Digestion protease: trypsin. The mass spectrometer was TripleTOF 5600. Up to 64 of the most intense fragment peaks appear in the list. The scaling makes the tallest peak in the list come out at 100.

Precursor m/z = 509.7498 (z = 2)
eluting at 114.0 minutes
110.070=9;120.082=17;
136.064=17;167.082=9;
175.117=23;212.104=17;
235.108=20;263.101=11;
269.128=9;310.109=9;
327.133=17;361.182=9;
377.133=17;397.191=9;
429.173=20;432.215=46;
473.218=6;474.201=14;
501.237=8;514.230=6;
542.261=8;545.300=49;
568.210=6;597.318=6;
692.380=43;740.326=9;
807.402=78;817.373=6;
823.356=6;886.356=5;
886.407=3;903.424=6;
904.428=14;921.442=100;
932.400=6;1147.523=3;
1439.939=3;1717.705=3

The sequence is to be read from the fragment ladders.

The precursor ion (m/z 509.7498, charge 2+) has a neutral mass of 1017.485 Da.

y series (read from the C-terminus; start 19.018, water plus a proton):
y1 175.117: +156.099 = R
y3 432.215: +257.098 = a gap that fits A + W, or C(+57.02) + P, or E + Q (order open)
y4 545.300: +113.085 = L/I
y5 692.380: +147.080 = F
y6 807.402: +115.022 = D
y7 921.442: +114.040 = N
From the final y ion to the full peptide (MH+): 97.05 = P

b ladder, read from the N-terminal end, beginning with a proton (1.007):
b2 212.104: +211.097 = a gap that fits N + P (order open)
b3 327.133: +115.029 = D
b4 474.201: +147.068 = F

From these steps alone: PNDFL(257.098 Da)R. Mass does not tell L from I, so L stands for either.

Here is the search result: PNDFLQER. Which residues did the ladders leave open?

QE accounts for the 257.098 gap (calc. 257.101).
Peptide mass: 1017.488 Da (calculated).

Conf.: very strong
Annotated peaks: 120.082 immonium F, 175.117 y1, 212.104 b2, 235.108 internal DF-CO, 263.101 internal DF, 310.109 b3-NH3, 327.133 b3, 432.215 y3, 474.201 b4, 501.237 precursor-NH3 2+, 545.300 y4, 692.380 y5, 807.402 y6, 903.424 y7-H2O, 904.428 y7-NH3, 921.442 y7